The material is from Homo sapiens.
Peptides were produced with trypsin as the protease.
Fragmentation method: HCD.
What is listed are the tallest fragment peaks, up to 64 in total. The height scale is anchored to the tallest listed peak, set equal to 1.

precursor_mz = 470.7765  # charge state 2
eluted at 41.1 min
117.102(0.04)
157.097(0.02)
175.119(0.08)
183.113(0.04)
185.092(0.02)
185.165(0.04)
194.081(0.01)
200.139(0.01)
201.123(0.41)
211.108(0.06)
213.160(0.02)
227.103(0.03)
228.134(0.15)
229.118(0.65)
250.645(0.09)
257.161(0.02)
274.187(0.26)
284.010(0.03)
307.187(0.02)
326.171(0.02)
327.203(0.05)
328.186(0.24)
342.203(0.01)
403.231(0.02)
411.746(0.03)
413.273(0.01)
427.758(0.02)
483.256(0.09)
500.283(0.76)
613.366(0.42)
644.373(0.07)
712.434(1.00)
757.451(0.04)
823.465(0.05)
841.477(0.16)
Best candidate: VQ[Deamidated]VLPEVR 99%
Molecular formula: C42H73N11O13 | Calculated monoisotopic mass: 939.5389 Da | Precursor error: -0.5 ppm | Explained intensity: 89% | Bonds covered: 7 of 7 | Protein: Nectin-2 (NECTIN2, Q92692) | Taxon: Homo sapiens | Observed mass: 939.538 Da
Peak identities: 712.43 (y6), 500.28 (y4), 229.12 (b2), 613.37 (y5), 201.12 (a2), 274.19 (y2), 328.19 (b3), 841.48 (y7), 483.26 (y4-NH3), 250.65 (y4^2+), 175.12 (y1), 211.11 (b2-H2O), 823.47 (y7-H2O), 185.17 (int. VL-CO), 227.10 (int. PE), 213.16 (int. VL), 326.17 (int. PEV), 403.23 (y3), 257.16 (y2-NH3), 307.19 (y5^2+), 342.20 (int. Q[Deamidated]VL)